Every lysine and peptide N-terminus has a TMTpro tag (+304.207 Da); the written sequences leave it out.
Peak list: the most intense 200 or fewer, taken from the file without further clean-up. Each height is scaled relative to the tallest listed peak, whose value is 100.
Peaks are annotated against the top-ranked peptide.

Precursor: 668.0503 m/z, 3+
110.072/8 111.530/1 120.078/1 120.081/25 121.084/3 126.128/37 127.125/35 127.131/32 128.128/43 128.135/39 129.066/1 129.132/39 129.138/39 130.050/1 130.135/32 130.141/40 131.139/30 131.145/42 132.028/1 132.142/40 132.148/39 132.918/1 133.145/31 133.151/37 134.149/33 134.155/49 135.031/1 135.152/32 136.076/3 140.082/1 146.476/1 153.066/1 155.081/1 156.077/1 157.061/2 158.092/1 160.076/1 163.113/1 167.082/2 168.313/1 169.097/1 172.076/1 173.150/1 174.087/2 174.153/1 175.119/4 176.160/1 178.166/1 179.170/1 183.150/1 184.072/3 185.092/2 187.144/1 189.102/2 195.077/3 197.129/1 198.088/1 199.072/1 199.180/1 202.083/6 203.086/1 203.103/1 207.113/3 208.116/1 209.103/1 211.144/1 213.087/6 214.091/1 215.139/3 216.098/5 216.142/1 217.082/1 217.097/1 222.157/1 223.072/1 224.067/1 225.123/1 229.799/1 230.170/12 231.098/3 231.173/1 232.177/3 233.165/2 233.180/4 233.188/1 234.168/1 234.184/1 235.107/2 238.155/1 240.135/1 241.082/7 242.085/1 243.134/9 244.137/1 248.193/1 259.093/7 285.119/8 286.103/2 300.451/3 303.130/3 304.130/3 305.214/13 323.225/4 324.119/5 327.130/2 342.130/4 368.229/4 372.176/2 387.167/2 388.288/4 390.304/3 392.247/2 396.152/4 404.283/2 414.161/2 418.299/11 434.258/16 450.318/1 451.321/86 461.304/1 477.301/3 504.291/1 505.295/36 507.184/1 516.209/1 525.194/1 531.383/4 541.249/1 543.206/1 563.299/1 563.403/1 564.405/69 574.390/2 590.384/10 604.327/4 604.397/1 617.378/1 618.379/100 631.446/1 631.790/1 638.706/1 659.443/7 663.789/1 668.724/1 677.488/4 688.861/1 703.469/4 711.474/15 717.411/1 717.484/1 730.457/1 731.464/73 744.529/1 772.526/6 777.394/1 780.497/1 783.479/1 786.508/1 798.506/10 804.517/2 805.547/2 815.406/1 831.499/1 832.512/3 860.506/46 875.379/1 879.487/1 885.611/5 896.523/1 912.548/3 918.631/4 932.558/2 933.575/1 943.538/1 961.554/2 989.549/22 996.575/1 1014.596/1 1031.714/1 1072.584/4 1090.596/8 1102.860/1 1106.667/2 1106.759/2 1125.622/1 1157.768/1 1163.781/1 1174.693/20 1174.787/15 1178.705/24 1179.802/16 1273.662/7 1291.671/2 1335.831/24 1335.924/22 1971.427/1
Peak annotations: 451.32 y(1) +K, 564.41 y(2) +L, 711.47 y(3) +F, 798.51 y(4) +S, 912.55 y(5) +N, 434.26 b(1) +E, 505.30 b(2) +A, 618.38 b(3) +L, 731.46 b(4) +L, 860.51 b(5) +E, 989.55 b(6) +E, 1090.60 b(7) +T, 1291.67 b(9) +NS, 780.50 y(4)-18, 996.58 y(6)-17, 1125.62 y(7)-17, 1072.58 b(7)-18, 1273.66 b(9)-18, 477.30 a(2), 590.38 a(3), 703.47 a(4), 832.51 a(5), 961.55 a(6), 174.09 internal-NS-28, 184.07 internal-NS-18, 198.09 internal-TN-18, 202.08 internal-NS, 203.10 internal-ET-28, 207.11 internal-SF-28, 213.09 internal-ET-18, 215.14 internal-LE-28, 216.10 internal-TN, 217.10 internal-SF-18, 225.12 internal-LE-18, 231.10 internal-ET, 235.11 internal-SF, 241.08 internal-EE-18, 243.13 internal-LE, 259.09 internal-EE, 285.12 internal-TNS-18, 303.13 internal-TNS, 372.18 internal-LEE, 120.08 immonium F, 305.21 whole tag, 126.13 reporter ion, 127.13 reporter ion, 127.13 reporter ion, 128.13 reporter ion, 128.14 reporter ion, 129.13 reporter ion, 129.14 reporter ion, 130.14 reporter ion, 130.14 reporter ion, 131.14 reporter ion, 131.15 reporter ion, 132.14 reporter ion, 132.15 reporter ion, 133.15 reporter ion, 133.15 reporter ion, 134.15 reporter ion, 134.16 reporter ion, 135.15 reporter ion, 121.08 immonium F 13C, 203.09 internal-NS 13C, 208.12 internal-SF-28 13C, 214.09 internal-ET-18 13C, 216.14 internal-LE-28 13C, 242.09 internal-EE-18 13C, 244.14 internal-LE 13C
Candidates, best first:
* EALLEETNSFLK, 0.99
Modifications: only the fixed ones
Bonds covered: 11 of 11
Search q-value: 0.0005
From protein: Myocardial zonula adherens protein (MYZAP, P0CAP1)
Organism: Homo sapiens
Measured neutral mass: 2001.129 Da
Residues the ladder does not order: none

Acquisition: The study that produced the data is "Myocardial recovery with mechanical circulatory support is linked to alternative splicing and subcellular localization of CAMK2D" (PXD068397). Sample from Homo sapiens. Proteins were subjected to digestion with trypsin. Acquisition was done on Q Exactive HF-X. Multiply charged fragments may be listed at their singly charged m/z, since the data were charge-deconvoluted.